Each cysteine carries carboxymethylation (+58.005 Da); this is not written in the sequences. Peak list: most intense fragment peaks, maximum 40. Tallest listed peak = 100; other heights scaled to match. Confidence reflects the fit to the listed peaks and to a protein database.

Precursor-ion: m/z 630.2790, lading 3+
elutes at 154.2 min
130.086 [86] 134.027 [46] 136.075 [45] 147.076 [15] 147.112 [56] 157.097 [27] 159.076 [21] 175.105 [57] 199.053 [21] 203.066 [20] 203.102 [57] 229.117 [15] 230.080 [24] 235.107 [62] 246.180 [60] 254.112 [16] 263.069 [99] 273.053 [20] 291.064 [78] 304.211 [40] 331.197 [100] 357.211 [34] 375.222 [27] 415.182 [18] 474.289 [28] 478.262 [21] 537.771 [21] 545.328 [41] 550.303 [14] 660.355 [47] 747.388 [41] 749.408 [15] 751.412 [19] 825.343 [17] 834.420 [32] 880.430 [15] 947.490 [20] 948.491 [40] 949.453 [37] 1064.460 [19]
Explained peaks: 147.11 [y1 +K], 246.18 [y2 +V], 375.22 [y3 +E], 474.29 [y4 +V], 545.33 [y5 +A], 660.36 [y6 +D], 747.39 [y7 +S], 834.42 [y8 +S], 949.45 [y9 +D], 1064.46 [y10 +D], 291.06 [b2 +CE], 825.34 [b7], 130.09 [y1-NH3], 357.21 [y3-H2O], 273.05 [b2-H2O], 134.03 [a1], 263.07 [a2], 203.07 [internal-DS], 229.12 [internal-EV], 415.18 [internal-DAVE]
Match: CEVQHGIDDSSDAVEVK, 99%
PTMs: only the fixed ones; Chemical formula: C76H121N21O33S; Error: -0.2 ppm; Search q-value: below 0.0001; Neutral mass: 1887.815 Da; Residues whose order the peaks leave open: C1-E2, V3-I7

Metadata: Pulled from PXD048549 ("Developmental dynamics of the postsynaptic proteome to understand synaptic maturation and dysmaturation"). Organisms in this study: Callithrix jacchus and Mus musculus. Experimental condition: health: normal; time: adult; extract: postsynaptic density fraction. Proteolytic enzyme: trypsin. The fragmentation method was HCD, and the measurements were made on Q Exactive HF-X.